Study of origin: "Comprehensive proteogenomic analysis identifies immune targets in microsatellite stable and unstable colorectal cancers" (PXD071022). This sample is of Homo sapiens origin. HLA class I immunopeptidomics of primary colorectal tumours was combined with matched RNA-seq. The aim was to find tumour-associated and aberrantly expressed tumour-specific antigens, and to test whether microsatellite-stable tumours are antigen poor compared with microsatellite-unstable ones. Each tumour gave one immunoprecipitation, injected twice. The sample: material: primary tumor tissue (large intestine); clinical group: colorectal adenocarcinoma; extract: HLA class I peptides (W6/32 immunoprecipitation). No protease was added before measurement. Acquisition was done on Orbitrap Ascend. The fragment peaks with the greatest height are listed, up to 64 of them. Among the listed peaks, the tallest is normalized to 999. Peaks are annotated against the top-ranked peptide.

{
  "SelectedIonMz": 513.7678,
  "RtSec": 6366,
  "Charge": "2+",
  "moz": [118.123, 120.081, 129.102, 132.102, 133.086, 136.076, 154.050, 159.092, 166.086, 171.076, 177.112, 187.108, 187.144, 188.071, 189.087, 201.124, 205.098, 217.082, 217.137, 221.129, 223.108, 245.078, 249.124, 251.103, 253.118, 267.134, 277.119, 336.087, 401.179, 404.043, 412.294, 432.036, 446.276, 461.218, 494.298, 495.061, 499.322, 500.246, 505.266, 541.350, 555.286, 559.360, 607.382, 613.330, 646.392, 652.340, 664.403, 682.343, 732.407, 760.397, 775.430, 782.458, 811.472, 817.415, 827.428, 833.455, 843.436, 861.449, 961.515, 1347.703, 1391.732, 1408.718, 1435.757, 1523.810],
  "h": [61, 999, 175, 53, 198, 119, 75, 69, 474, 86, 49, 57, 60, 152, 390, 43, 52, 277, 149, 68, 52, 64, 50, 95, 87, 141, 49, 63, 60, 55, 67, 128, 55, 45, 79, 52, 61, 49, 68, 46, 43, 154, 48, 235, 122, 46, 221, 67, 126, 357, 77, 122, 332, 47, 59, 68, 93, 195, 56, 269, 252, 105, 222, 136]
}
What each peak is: 166.086: y(1) +F | 267.134: y(2) +T | 782.458: y(6) | 245.078: b(2) +DE | 401.179: b(3) +R | 500.246: b(4) +V | 613.330: b(5) +L | 760.397: b(6) +F | 861.449: b(7) +T | 249.124: y(2)-18 | 843.436: b(7)-18 | 217.082: a(2) | 732.407: a(6) | 833.455: a(7) | 120.081: imm(F)
Best candidate: DERVLFTF
Chance of being right: 99%
Molecular formula: C48H71N11O14; Monoisotopic mass: 1025.5182 Da; Precursor error: +2.8 ppm; Intensity explained: 39%; From protein: TRPM8 channel-associated factor 1 (TCAF1, Q9Y4C2); Location: 163-170; Organism: Homo sapiens; Order taken from the database: D1-E2